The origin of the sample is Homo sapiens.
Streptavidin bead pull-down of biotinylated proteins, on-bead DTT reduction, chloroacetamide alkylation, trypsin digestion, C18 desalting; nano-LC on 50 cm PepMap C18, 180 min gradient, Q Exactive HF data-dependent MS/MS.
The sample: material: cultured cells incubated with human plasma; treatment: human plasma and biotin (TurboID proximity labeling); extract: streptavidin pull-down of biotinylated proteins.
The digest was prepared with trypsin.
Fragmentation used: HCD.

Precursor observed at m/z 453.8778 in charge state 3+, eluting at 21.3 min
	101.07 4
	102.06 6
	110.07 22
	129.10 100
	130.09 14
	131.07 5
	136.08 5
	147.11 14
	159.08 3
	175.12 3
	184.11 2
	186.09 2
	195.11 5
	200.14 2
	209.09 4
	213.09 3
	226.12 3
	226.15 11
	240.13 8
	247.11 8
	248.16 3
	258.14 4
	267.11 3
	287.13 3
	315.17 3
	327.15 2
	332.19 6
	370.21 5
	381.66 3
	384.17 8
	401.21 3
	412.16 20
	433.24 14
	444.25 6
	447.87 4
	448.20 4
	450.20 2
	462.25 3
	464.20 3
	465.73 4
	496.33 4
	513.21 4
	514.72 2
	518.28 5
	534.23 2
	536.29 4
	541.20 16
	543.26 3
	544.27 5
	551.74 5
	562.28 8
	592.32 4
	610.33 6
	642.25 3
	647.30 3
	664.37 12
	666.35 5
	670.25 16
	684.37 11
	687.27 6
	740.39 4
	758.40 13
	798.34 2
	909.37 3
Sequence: (pyro)-QYHEEKETGQK
Reliability: 99%
Chemical formula: C58H86N16O22
Monoisotopic mass: 1358.6103 Da
Cleavages seen: 7 of 10
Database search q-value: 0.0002
Organism: Homo sapiens
Precursor neutral mass: 1358.612 Da
Order not fixed by the main ion series: Q1-H3, G9-Q10
Explained peaks:
101.07 → immonium Q
102.06 → immonium E
110.07 → immonium H
129.10 → y1-H2O
130.09 → y1-NH3
136.08 → immonium Y
147.11 → y1
159.08 → TG internal
186.09 → GQ internal
247.11 → a2
258.14 → y2-NH3
267.11 → HE internal
287.13 → TGQ internal
315.17 → y3-NH3
332.19 → y3
384.17 → a3
401.21 → y7-H2O^2+
412.16 → b3
433.24 → y4
447.87 → precursor-H2O^3+
448.20 → precursor-NH3^3+
464.20 → b7^2+
465.73 → y8-H2O^2+
513.21 → a4
514.72 → b8^2+
541.20 → b4
544.27 → y5-H2O
562.28 → y5
642.25 → a5
670.25 → b5
798.34 → b6
909.37 → b7-H2O